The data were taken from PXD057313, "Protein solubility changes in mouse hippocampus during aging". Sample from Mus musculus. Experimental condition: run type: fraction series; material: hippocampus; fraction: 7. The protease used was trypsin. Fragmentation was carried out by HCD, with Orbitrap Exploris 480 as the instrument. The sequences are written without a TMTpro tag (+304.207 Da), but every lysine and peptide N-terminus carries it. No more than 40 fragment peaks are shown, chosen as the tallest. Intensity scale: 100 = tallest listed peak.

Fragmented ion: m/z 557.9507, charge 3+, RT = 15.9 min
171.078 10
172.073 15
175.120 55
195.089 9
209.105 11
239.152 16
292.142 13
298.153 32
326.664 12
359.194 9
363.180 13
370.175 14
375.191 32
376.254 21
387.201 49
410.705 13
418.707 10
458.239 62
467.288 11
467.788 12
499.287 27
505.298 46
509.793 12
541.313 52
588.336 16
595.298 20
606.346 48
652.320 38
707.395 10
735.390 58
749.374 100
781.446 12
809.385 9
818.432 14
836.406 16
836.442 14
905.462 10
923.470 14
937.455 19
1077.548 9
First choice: AETETSPGHAPDR
Est. probability: 0.99
Modifications: only the fixed ones; Elemental formula: C63[13C]7H111N19[15N]2O26; Calculated monoisotopic mass: 1670.8185 Da; Organism: Mus musculus; Neutral mass: 1670.830 Da; Stretches of unproven order: P11-D12
Peak annotations:
- y1, 175.120
- internal-GH, 195.089
- internal-HA, 209.105
- internal-PGH, 292.142
- y5++, 298.153
- y6++, 326.664
- internal-PGHA, 363.180
- y3-NH3, 370.175
- y7++, 375.191
- b1, 376.254
- y3, 387.201
- y8++, 418.707
- y4, 458.239
- b2, 505.298
- b3-H2O, 588.336
- y5, 595.298
- b3, 606.346
- y6, 652.320
- a4, 707.395
- b4, 735.390
- y7, 749.374
- b5-H2O, 818.432
- y8, 836.406
- b5, 836.442
- b6-H2O, 905.462
- b6, 923.470
- y9, 937.455
- b8, 1077.548